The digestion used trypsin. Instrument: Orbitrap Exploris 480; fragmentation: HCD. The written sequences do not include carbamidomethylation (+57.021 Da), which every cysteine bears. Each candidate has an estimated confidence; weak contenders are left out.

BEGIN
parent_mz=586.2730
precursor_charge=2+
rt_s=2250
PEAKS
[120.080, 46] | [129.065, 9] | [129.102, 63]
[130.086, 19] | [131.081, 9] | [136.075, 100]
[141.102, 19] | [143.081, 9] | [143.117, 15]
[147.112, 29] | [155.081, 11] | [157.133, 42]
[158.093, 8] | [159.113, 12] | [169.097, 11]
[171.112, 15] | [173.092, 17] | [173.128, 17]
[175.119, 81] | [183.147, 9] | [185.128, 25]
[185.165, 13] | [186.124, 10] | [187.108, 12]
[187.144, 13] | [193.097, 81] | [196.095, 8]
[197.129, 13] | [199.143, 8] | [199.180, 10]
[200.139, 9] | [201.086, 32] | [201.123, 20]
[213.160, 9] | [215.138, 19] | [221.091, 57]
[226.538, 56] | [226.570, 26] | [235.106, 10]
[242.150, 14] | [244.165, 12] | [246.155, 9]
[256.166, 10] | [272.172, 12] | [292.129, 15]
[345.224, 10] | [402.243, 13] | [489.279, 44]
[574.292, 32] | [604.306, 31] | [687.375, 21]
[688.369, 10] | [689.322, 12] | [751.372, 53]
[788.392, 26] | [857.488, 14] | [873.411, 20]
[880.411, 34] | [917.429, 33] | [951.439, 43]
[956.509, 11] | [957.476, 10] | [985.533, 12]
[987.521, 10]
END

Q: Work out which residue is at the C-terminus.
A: Arginine, symbol R.

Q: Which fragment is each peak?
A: 175.12 [y1] | 246.16 [y2] | 345.22 [y3] | 402.24 [y4] | 489.28 [y5] | 604.31 [y6] | 751.37 [y7] | 880.41 [y8] | 951.44 [y9] | 221.09 [b2] | 292.13 [b3] | 158.09 [y1-NH3] | 193.10 [a2] | 143.12 [internal VA-CO] | 171.11 [internal VA] | 173.09 [internal AE-CO] | 201.09 [internal AE] | 235.11 [internal YA] | 120.08 [Imm-F] | 136.08 [Imm-Y]

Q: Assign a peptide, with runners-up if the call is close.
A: GYAEFDSGVAR
How sure: firm
Alternative assignments: none